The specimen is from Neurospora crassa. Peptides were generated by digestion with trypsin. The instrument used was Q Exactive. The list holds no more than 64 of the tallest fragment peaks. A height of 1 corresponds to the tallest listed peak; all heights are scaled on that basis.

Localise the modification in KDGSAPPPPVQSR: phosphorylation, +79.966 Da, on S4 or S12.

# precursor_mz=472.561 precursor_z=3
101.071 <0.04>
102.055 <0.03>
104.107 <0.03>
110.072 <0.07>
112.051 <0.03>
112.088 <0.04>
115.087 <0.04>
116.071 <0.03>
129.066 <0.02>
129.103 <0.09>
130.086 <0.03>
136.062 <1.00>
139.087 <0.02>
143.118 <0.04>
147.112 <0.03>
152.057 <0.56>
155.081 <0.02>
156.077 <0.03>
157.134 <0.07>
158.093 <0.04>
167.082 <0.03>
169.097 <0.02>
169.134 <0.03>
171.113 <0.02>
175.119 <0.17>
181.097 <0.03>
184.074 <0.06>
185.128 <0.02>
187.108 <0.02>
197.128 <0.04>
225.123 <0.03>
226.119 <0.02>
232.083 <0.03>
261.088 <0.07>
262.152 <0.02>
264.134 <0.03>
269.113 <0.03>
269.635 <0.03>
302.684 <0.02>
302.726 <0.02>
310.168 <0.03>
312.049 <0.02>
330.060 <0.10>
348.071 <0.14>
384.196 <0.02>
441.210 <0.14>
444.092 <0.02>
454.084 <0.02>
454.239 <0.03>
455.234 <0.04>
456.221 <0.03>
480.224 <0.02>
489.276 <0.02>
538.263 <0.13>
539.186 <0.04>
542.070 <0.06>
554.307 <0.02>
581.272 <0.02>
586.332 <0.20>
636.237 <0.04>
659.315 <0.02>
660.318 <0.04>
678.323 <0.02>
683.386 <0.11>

y5 at 586.332, b6 at 636.237 and y6 at 683.386: consistent with S4, not with S12. The site is S4: KDGS(+79.97)APPPPVQSR.

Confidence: confident
Peak identities: 101.071 [Imm-Q], 112.088 [Imm-R-NH3], 158.093 [y1-NH3], 175.119 [y1], 226.119 [b2-H2O], 261.088 [b5-H2O^2], 262.152 [y2], 269.635 [b6-H3PO4^2], 441.210 [b5-H3PO4], 489.276 [y4], 538.263 [b6-H3PO4], 539.186 [b5], 586.332 [y5], 636.237 [b6], 683.386 [y6]